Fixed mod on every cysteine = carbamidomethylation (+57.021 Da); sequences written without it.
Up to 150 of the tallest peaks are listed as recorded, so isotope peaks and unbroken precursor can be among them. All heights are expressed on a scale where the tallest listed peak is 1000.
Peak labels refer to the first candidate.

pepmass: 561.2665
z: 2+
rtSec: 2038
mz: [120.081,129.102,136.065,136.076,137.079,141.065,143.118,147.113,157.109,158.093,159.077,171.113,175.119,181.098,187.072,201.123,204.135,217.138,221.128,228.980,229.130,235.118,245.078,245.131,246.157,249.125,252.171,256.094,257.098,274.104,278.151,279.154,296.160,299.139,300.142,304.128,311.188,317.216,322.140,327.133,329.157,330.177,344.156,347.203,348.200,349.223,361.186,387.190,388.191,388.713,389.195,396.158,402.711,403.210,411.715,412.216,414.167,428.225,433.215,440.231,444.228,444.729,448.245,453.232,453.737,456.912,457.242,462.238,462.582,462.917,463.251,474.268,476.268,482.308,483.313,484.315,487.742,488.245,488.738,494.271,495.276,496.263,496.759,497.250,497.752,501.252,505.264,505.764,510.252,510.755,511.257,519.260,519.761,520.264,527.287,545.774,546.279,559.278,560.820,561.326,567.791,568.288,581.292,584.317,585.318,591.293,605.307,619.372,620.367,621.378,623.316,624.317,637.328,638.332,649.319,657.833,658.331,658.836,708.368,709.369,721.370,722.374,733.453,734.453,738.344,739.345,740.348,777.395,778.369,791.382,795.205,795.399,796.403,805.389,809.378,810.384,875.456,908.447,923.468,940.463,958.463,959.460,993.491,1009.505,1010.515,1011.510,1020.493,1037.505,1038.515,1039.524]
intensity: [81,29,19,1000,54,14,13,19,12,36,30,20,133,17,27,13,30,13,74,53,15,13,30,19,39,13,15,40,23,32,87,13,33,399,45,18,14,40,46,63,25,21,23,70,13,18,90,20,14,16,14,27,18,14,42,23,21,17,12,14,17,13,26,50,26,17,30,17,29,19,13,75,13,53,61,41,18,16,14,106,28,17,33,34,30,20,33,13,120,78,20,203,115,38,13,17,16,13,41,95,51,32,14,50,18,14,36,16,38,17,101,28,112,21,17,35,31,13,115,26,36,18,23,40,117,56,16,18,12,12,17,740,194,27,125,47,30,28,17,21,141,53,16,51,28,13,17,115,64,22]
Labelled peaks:
175.119	y1 +R
361.186	y3 +GE
474.268	y4 +L
637.328	y5 +Y
708.368	y6 +A
795.399	y7 +S
958.463	y8 +Y
327.133	b2 +YY
414.167	b3 +S
157.109	y1-H2O
158.093	y1-NH3
344.156	y3-NH3
457.242	y4-NH3
777.395	y7-H2O
778.369	y7-NH3
389.195	y7-H2O^2
940.463	y8-H2O
396.158	b3-H2O
299.139	a2
141.065	internal-SA-H2O
143.118	internal-LG-CO
159.077	internal-SA
171.113	internal-LG
187.072	internal-GE
304.128	internal-YSA-H2O
322.140	internal-YSA
136.076	immonium Y
137.079	immonium Y isotope
300.142	a2 isotope
638.332	y5 isotope
709.369	y6 isotope
796.403	y7 isotope
959.460	y8 isotope
Peptide: YYSAYLGER
Confidence: confident
Modifications: none; Molecular formula: C52H72N12O16; Theoretical neutral mass: 1120.5189 Da; Precursor error: -0.4 ppm; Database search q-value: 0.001; Precursor neutral mass: 1120.518 Da

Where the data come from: Conditions of this sample: organism: Metallosphaera javensis; material: whole cells; treatment: none (host monoculture). Enzyme: trypsin. Instrument used: Orbitrap Exploris 480. Fragmentation used: HCD.